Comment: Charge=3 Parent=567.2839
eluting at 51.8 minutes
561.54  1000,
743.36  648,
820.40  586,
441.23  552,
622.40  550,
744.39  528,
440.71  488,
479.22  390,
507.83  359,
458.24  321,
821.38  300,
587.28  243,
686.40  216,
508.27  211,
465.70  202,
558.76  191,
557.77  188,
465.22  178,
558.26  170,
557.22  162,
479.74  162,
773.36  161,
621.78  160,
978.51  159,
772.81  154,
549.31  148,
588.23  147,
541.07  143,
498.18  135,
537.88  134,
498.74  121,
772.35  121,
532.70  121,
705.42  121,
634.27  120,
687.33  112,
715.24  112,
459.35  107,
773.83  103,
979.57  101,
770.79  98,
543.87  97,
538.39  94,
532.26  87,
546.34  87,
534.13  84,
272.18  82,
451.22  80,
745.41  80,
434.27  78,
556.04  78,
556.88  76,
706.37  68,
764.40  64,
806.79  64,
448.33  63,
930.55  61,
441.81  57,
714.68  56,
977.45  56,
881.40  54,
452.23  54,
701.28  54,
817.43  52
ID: (tmtpro)-EEAADHGVEWPR
How sure: almost certain
Next best: none in contention
PTMs: a TMTpro tag on the N-terminus
Chemical formula: C68[13C]7H111N19[15N]2O24
Calculated monoisotopic mass: 1698.8286 Da
Error: +0.7 ppm
Intensity explained: 48%
Bond coverage: 8 of 11
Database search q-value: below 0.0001
Neutral mass: 1698.830 Da
Peak annotations: 272.18 [y2] | 434.27 [b1] | 440.71 [y7++] | 458.24 [y3] | 459.35 [y3 iso1] | 479.22 [b6++] | 498.18 [y8++] | 507.83 [b7++] | 557.77 [b8++] | 561.54 [precursor-H2O+++] | 587.28 [y4] | 621.78 [b9++] | 634.27 [b3 or y11++] | 686.40 [y5] | 705.42 [b4] | 706.37 [b4 iso1] | 714.68 [b10++] | 743.36 [y6] | 820.40 [b5] | 821.38 [b5 iso1] | 977.45 [y8-H2O]

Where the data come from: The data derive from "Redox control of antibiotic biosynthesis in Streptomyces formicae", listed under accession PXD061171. Sampled organism(s): Streptomyces formicae. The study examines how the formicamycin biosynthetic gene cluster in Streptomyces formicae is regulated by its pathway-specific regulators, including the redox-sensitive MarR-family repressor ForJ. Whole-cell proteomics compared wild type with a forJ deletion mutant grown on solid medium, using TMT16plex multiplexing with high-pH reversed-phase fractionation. Recorded for this sample: material: whole-cell biomass; medium: SFM agar; time: 5 days growth. The enzyme used for digestion was trypsin. Instrument: Orbitrap Eclipse, CID. Fragment m/z values are accurate only to about 0.5.